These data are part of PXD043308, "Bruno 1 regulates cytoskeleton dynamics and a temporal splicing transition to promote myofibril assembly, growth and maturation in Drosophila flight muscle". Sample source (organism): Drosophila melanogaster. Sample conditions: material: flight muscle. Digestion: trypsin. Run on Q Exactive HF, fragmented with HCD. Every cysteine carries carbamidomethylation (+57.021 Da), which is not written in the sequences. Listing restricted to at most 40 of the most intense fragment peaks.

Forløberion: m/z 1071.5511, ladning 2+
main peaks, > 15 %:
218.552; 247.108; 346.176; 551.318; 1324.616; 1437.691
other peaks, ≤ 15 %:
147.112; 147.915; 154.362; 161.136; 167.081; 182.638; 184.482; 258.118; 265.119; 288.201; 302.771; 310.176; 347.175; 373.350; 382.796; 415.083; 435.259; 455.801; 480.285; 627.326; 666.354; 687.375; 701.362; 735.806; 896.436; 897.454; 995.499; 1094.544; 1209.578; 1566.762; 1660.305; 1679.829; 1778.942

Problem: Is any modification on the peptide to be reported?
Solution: No modification to report.

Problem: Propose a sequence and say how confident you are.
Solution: YTVVLELDDVVETDAGLYK (confidence 99%)

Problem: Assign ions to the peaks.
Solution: 147.112 y1, 247.108 b2-18, 265.119 b2, 310.176 y2, 346.176 b3-18, 480.285 y4, 551.318 y5, 666.354 y6, 687.375 b6-18, 896.436 y8, 995.499 y9, 1209.578 y11, 1324.616 y12, 1437.691 y13, 1566.762 y14, 1679.829 y15

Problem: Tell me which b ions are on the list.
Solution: b2.

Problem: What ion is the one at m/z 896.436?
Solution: m/z 896.436 is y8: the last 8 residues (ETDAGLYK), charge 1+.

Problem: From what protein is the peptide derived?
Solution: Bent, isoform F (bt, D1YSG0), residues 67 to 85; number of other genes with the same peptide: 4.